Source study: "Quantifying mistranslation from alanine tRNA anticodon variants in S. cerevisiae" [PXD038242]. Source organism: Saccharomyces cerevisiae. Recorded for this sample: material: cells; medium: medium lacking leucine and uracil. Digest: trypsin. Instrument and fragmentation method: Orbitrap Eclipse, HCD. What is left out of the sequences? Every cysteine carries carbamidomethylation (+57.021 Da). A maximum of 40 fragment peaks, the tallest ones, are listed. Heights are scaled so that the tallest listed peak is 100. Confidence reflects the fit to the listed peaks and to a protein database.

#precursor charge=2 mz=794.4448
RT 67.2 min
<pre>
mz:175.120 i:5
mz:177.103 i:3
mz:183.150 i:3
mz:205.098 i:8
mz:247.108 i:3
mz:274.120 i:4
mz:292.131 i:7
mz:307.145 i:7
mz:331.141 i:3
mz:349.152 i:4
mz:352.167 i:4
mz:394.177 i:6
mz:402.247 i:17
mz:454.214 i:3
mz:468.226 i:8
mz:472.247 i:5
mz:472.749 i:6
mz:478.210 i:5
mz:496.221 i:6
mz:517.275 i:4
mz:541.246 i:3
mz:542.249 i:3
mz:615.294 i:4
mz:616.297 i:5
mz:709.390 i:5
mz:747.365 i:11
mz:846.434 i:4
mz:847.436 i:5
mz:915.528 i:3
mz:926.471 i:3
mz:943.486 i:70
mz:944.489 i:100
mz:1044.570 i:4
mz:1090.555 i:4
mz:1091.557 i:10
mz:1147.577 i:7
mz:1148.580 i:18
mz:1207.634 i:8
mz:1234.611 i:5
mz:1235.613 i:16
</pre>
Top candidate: GLPLYEK[+42.0106]NTLLER
Est. probability: 90%
Mods: acetylation on K7
Elemental formula: C72H118N18O22
Calculated mass: 1586.8668 Da
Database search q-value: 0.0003
Species: Saccharomyces cerevisiae
Marked peaks:
1207.634 → y9
709.390 → y11++
175.120 → y1
1044.570 → y8
915.528 → y7